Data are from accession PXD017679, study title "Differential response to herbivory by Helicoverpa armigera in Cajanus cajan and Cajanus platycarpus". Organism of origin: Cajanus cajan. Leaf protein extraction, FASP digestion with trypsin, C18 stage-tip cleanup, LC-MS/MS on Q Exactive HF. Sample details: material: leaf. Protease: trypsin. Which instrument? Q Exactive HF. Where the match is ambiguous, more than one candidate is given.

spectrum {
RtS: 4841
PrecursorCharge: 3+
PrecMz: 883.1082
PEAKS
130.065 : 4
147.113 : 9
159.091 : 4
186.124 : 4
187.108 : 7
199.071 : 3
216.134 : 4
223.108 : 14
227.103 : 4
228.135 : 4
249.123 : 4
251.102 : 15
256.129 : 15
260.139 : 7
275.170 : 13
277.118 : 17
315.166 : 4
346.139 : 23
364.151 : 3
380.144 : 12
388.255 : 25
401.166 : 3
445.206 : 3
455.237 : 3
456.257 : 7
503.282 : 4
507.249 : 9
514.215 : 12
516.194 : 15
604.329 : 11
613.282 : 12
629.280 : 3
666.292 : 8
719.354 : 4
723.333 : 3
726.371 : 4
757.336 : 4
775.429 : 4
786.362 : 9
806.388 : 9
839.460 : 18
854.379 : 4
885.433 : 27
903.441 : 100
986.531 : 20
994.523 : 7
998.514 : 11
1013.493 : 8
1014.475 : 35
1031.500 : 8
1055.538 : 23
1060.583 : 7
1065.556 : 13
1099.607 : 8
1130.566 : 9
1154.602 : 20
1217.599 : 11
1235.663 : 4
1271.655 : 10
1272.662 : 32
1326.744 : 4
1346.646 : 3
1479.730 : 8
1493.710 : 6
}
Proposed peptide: TK(+43.01)PETGEVIGVFESVQPSDTDLGAK, about even; else (+43.01)-TKPETGEVIGVFESVQPSDTDLGAK, about even
Explained peaks, taking the likeliest candidate:
- 147.113: y1
- 275.170: y3
- 388.255: y4
- 503.282: y5
- 604.329: y6
- 719.354: y7
- 806.388: y8
- 903.441: y9
- 1031.500: y10
- 1130.566: y11
- 1217.599: y12
- 1346.646: y13
- 1493.710: y14
- 786.362: b7
- 885.433: b8
- 998.514: b9
- 1055.538: b10
- 1154.602: b11
- 1013.493: y10-H2O
- 1014.475: y10-NH3
- 507.249: y10-H2O++
- 256.129: b2-NH3
- 187.108: internal-SV
- 227.103: internal-PE
- 228.135: internal-VQ
- 249.123: internal-FE-CO
- 277.118: internal-FE
- 315.166: internal-SVQ
- 346.139: internal-FES-H2O
- 364.151: internal-FES
- 401.166: internal-PSDT
- 514.215: internal-PETGE
- 516.194: internal-PSDTD
- 613.282: internal-PETGEV
- 629.280: internal-PSDTDL